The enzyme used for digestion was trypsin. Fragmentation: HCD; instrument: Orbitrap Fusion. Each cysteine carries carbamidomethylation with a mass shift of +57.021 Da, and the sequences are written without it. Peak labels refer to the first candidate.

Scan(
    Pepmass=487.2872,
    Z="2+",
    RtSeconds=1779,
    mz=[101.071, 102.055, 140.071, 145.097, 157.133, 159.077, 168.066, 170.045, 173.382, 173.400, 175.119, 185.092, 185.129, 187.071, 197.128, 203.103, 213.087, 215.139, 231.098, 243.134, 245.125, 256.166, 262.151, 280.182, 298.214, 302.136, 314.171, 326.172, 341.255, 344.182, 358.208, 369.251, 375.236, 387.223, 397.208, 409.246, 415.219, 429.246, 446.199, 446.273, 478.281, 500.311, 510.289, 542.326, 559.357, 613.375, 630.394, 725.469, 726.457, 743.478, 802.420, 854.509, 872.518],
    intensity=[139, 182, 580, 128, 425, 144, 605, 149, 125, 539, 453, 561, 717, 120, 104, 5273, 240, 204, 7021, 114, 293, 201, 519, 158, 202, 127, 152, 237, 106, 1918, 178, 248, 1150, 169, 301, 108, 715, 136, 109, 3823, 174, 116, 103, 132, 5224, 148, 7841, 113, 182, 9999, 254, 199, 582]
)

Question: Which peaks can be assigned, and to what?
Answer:
175.12 → y_1
262.15 → y_2
375.24 → y_3
446.27 → y_4
559.36 → y_5
280.18 → y_5^2
630.39 → y_6
743.48 → y_7
872.52 → y_8
231.10 → b_2
344.18 → b_3
415.22 → b_4
245.13 → y_2-NH3
358.21 → y_3-NH3
429.25 → y_4-NH3
542.33 → y_5-NH3
725.47 → y_7-H2O
726.46 → y_7-NH3
854.51 → y_8-H2O
213.09 → b_2-H2O
326.17 → b_3-H2O
397.21 → b_4-H2O
510.29 → b_5-H2O
203.10 → a_2
387.22 → a_4
478.28 → precursor-H2O^2
157.13 → LA-CO internal
185.13 → LA internal
215.14 → EL-CO internal
243.13 → EL internal
256.17 → ALA internal
298.21 → LAL internal
314.17 → ELA internal
369.25 → LALA internal
102.06 → Imm-E

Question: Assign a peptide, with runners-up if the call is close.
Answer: {"TELALALSR": "very strong, 99%"}

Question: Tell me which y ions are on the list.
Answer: y1, y2, y3, y4, y5, y6, y7 and y8.

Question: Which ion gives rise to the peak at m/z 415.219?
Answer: Ion: b_4. m/z: 415.219. Corresponds to the first 4 residues (TELA), charge 1+.